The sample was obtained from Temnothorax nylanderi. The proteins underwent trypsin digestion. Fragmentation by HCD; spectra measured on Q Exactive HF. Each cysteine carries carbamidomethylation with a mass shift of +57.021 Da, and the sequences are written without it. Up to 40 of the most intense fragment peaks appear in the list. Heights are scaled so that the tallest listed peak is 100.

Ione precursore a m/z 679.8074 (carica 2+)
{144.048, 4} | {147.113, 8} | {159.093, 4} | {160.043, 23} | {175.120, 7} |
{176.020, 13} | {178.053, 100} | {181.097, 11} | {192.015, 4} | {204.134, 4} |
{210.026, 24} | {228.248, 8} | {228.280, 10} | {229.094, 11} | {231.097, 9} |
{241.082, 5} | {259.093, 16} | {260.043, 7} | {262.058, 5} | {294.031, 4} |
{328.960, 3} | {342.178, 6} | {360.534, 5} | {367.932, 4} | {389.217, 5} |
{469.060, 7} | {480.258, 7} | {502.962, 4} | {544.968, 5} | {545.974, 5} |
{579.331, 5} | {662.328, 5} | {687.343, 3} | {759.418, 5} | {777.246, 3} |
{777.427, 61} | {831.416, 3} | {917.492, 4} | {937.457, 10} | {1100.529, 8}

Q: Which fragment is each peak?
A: 175.120 is y1+, 480.258 is y4+, 579.331 is y5+, 777.427 is y7+, 389.217 is y7++, 937.457 is y8+, 1100.529 is y9+, 259.093 is b2+, 759.418 is y7-H2O+, 241.082 is b2-H2O+, 231.097 is a2+

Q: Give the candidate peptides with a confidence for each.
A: EEYCPTVSAFR
Match confidence: secure
Next best: -

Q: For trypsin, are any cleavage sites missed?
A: The peptide contains none.

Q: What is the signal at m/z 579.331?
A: Identity of m/z 579.331: y5+ - the last 5 residues (VSAFR), charge 1+.